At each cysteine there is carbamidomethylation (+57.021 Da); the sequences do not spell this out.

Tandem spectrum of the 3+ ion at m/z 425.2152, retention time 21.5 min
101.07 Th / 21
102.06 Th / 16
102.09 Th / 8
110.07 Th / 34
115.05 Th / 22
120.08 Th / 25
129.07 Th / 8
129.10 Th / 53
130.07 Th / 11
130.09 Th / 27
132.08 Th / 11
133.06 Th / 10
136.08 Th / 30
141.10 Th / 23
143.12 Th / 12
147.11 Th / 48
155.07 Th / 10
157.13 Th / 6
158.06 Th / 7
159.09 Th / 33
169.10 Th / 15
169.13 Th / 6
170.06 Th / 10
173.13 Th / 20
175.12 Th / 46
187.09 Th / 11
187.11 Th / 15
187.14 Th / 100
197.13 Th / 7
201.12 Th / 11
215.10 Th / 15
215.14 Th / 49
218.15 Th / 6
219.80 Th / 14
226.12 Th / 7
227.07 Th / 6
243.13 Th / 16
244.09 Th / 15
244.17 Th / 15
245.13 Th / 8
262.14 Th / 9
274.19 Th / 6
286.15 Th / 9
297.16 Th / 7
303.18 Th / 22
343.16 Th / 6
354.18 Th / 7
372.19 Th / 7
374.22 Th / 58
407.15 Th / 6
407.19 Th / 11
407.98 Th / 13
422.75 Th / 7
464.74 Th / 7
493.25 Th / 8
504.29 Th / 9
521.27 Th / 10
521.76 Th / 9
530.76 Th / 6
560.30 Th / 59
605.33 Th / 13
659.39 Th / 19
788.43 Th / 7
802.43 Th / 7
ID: VDQEK[+114.0429]WAQR - 0.99
Molecular formula: C54H84N18O18 | Intensity explained: 29% | Cleavages seen: 7 of 8 | Species: Homo sapiens
Ions assigned:
ion	m/z
Q immonium	101.07
E immonium	102.06
W immonium	159.09
y1	175.12
a2	187.11
b2	215.10
y2-NH3	286.15
y2	303.18
b3	343.16
y3	374.22
y7-H2O++	521.27
y7-NH3++	521.76
y4	560.30
y5	802.43

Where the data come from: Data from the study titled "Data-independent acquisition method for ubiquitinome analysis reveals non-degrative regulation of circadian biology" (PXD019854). Source organism: Homo sapiens. Conditions of this sample: strain: U2OS; material: cells; treatment: MG132 (proteasome inhibitor); dose: 10 µM; time: 4 h; medium: DMEM with 10% fetal bovine serum; extract: diGly (K-ε-GG) antibody enrichment; fraction: pool P1. Proteolysis: trypsin. Spectra from Q Exactive, fragmentation method HCD.